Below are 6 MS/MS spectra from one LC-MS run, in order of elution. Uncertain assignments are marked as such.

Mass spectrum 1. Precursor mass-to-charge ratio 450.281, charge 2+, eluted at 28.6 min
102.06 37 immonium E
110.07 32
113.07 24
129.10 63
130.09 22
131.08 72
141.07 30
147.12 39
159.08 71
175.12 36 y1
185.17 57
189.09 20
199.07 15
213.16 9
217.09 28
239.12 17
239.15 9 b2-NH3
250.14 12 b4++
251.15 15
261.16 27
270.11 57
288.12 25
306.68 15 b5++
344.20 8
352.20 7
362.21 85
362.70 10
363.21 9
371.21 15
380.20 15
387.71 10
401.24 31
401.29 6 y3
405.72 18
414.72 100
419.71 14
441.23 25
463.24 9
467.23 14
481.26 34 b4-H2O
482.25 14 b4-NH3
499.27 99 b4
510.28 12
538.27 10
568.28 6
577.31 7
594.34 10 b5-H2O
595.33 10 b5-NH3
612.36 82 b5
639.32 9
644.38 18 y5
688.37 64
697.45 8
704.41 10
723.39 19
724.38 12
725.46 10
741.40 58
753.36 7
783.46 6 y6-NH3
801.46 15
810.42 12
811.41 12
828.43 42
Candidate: VRNELIR (25%); anything else (75%)
Neutral mass: 898.547 Da

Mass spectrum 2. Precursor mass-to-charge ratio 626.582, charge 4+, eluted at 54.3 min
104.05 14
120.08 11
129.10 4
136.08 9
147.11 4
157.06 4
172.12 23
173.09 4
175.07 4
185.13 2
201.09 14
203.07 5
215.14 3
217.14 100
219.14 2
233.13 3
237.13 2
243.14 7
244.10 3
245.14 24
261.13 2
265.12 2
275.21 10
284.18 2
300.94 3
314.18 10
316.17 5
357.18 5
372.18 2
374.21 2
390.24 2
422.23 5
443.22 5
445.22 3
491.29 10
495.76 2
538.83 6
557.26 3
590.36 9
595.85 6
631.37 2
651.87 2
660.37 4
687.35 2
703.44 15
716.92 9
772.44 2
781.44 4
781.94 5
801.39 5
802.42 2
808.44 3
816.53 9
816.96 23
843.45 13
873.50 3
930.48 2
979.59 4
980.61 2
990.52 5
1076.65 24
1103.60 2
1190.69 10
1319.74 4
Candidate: no confident match
Neutral mass: 2502.299 Da

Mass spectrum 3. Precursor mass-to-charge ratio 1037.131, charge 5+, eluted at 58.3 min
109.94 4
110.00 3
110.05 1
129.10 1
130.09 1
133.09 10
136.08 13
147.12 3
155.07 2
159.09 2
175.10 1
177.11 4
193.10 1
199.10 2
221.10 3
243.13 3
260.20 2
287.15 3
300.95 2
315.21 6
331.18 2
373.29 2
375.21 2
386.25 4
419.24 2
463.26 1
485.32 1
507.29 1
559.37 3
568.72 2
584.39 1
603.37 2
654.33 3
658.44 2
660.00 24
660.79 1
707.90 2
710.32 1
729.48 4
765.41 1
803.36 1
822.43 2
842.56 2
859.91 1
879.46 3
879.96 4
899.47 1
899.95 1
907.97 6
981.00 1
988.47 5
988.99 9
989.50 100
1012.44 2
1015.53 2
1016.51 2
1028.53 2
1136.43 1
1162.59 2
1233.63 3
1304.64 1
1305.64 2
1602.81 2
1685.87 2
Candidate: unidentified
Neutral mass: 5180.619 Da

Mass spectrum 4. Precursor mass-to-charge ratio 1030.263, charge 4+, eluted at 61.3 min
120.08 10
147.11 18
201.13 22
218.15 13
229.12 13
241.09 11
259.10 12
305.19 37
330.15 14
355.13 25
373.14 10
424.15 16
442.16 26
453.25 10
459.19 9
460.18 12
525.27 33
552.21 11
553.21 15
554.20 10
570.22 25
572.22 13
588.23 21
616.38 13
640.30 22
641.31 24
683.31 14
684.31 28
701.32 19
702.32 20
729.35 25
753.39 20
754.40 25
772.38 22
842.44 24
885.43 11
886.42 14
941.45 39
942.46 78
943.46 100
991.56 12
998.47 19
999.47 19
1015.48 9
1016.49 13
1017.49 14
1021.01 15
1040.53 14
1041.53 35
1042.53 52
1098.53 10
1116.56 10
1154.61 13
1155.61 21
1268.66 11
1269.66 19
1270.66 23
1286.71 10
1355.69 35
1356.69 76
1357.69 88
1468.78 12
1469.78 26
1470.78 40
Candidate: no reliable match
Neutral mass: 4117.023 Da

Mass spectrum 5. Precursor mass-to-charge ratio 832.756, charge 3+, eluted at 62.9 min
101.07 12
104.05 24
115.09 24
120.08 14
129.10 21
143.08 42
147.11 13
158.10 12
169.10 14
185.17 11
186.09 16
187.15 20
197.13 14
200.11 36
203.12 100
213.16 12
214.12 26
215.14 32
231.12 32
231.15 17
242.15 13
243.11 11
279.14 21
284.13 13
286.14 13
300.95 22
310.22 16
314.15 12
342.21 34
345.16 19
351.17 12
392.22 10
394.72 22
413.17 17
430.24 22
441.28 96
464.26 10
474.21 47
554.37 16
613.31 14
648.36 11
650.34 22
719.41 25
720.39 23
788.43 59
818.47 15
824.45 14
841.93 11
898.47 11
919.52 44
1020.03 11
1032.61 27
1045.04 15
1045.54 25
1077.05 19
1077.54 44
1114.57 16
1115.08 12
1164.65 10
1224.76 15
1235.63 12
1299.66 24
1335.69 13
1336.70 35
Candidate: not identified
Neutral mass: 2495.246 Da

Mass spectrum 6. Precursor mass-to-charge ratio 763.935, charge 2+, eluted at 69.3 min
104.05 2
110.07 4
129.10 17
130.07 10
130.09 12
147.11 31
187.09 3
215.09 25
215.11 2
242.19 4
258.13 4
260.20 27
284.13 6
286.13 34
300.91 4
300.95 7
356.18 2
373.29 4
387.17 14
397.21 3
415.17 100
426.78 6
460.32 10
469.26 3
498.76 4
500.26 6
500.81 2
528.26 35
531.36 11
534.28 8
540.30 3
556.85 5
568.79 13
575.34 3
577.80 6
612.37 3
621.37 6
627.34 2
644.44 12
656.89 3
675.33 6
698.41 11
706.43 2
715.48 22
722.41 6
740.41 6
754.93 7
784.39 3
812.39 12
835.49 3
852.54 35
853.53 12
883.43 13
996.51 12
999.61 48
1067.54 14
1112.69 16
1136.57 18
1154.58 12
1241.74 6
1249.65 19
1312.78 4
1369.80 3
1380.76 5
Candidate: none found
Neutral mass: 1525.855 Da

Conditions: Conditions of this sample: material: bacterial cells; medium: meat simulation medium; time: exponential growth phase. Protease used: trypsin. For these measurements the instrument was Q Exactive HF-X and fragmentation was done by HCD.